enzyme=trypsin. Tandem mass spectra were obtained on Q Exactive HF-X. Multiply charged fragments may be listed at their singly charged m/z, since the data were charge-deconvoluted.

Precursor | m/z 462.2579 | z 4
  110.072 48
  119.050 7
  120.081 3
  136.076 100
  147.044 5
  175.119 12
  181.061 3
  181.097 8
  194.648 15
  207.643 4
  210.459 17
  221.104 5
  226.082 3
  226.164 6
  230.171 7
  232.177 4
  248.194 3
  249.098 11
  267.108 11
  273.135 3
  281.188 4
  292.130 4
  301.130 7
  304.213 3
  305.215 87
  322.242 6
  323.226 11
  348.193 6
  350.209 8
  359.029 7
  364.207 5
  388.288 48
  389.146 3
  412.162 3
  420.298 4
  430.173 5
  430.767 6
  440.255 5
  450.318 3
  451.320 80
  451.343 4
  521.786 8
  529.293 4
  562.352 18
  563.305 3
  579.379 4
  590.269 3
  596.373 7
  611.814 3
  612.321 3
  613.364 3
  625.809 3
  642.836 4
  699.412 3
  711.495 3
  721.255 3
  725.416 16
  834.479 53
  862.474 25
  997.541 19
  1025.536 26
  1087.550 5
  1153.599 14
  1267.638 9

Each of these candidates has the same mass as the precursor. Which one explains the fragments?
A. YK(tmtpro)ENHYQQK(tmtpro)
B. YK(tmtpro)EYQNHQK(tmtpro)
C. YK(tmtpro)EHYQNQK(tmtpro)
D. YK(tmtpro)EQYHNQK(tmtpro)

Option C.

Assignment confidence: confident
Peak assignments:
110.072 → imm H
136.076 → imm Y
226.164 → y1++
249.098 → int(EH-H2O)
267.108 → int(EH)
273.135 → int(HY-CO)
292.130 → int(YQ)
301.130 → int(HY)
305.215 → cleaved tag
412.162 → int(EHY-H2O)
430.173 → int(EHY)
451.320 → y1
562.352 → y2-NH3
579.379 → y2
596.373 → b2
625.809 → b7-NH3++
699.412 → int(K(tmtpro)EH)
725.416 → b3
834.479 → a4
862.474 → b4
997.541 → a5
1025.536 → b5
1153.599 → b6
1267.638 → b7